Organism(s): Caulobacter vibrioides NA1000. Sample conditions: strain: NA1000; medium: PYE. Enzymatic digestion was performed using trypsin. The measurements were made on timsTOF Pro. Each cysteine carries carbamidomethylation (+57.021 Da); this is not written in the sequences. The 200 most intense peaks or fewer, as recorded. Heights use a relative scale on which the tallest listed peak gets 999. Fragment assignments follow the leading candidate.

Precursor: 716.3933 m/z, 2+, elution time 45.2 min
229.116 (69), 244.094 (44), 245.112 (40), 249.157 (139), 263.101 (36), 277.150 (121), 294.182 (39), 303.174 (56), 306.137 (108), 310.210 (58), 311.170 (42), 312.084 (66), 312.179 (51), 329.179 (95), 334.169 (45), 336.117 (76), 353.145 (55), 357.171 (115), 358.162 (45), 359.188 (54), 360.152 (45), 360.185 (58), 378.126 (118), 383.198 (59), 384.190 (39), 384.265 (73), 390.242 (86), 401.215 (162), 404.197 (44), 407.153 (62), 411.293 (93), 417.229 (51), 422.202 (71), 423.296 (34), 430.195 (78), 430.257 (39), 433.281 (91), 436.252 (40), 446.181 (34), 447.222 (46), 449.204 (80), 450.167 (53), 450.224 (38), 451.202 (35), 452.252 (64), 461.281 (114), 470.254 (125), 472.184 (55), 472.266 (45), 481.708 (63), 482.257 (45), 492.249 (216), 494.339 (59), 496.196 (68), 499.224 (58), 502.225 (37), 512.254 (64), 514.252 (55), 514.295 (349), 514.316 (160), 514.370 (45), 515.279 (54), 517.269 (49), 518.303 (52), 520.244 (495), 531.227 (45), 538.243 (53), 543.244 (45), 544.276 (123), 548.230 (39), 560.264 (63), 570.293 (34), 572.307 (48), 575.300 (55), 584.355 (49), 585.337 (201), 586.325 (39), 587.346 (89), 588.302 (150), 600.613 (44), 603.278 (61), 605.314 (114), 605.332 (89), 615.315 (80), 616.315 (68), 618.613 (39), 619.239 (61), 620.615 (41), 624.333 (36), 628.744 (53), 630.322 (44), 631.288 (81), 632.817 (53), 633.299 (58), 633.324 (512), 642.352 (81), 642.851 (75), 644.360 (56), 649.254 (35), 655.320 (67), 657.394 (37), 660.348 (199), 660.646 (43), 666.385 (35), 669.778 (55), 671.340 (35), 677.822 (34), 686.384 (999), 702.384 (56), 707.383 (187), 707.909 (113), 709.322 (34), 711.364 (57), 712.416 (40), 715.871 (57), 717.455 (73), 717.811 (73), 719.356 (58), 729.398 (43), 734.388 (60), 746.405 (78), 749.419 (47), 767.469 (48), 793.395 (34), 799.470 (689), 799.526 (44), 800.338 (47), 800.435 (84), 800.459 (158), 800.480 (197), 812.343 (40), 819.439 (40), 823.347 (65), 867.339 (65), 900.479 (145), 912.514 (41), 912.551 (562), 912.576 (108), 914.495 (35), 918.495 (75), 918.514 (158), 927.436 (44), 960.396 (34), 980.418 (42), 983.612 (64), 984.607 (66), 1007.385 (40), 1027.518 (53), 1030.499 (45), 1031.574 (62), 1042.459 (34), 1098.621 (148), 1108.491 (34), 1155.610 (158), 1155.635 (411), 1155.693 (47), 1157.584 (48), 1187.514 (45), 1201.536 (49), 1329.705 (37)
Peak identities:
401.215  y3 +PER
514.295  y4 +L
585.337  y5 +A
686.384  y6 +T
799.470  y7 +L
912.551  y8 +I
1098.621  y10 +DA
1155.635  y11 +G
277.150  b2 +LY
449.204  b4 +GD
520.244  b5 +A
633.324  b6 +I
746.405  b7 +L
918.495  b9 +TA
1031.574  b10 +L
383.198  y3-18
384.190  y3-17
502.225  b5-18
615.315  b6-18
900.479  b9-18
249.157  a2
492.249  a5
605.332  a6
707.383  precursor-18(2+)
244.094  int. GDA
336.117  int. YGD
407.153  int. YGDA
Peptide: LYGDAILTALPER (99%)
Monoisotopic mass: 1430.7769 Da
Share of listed intensity explained: 42%
Bond coverage: 9 of 12
Source protein: Endonuclease/exonuclease/phosphatase family protein (CCNA_00557, A0A0H3C408)
Protein positions: 79-91
Taxon: Caulobacter vibrioides
Neutral mass: 1430.772 Da